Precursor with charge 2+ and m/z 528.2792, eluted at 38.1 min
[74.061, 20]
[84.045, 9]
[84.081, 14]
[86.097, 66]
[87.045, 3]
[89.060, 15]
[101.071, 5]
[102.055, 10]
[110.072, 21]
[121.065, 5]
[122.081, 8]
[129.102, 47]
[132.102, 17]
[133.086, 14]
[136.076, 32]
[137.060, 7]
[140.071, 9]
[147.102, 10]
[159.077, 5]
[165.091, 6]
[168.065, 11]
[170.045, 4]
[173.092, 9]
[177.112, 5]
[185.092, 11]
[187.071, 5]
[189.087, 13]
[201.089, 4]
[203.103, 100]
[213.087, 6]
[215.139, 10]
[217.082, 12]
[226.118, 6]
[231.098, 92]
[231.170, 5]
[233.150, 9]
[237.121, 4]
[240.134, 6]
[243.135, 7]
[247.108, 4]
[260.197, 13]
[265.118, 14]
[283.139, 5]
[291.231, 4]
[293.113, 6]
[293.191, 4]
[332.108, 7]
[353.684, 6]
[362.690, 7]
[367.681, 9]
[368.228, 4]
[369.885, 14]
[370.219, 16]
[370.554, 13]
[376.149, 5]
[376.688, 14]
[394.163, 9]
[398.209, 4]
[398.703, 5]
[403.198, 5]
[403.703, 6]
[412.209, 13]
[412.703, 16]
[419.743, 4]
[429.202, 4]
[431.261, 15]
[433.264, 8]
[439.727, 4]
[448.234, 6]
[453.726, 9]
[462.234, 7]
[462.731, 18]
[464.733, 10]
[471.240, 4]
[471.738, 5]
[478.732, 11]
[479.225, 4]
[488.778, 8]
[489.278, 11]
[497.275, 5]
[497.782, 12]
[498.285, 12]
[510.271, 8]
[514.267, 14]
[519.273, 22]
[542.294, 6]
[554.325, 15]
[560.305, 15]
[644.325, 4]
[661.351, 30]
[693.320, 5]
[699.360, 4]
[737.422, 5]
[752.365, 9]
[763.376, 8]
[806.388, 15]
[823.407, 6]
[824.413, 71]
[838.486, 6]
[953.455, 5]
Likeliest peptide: EESRIHATL, probability 0.45; or KFFSQNATI, probability 0.10; or none of these, probability 0.45
The evidence is split between these peptides.
Measured neutral mass: 1054.544 Da
Peak assignments (first sequence): [(231.098, "a2"), (86.097, "immonium L/I"), (519.273, "prec-H2O^2"), (110.072, "immonium H"), (74.061, "immonium T"), (462.731, "b8^2"), (132.102, "y1"), (554.325, "y5"), (376.688, "b6^2"), (412.209, "b7^2"), (102.055, "a1"), (215.139, "y2-H2O"), (233.150, "y2"), (453.726, "b8-H2O^2"), (367.681, "b6-H2O^2"), (84.045, "immonium E-H2O"), (752.365, "b6"), (823.407, "b7"), (403.198, "b7-H2O^2")]
Likely interfering peptide: TEYTEGNKL (2+), giving y2 260.197, b3 394.163, y4 431.261, y5 560.305, y6 661.351, y7 824.413, y8 953.455

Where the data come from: Species of origin: Homo sapiens. Recorded for this sample: strain: HMy2.C1R transfected with HLA-B*40:02; material: B lymphoblastoid cells; extract: HLA class I-bound peptides (W6/32 immunoaffinity, acid elution). Digestion enzyme: none used. The instrument in this experiment was Q Exactive; ions were fragmented by HCD.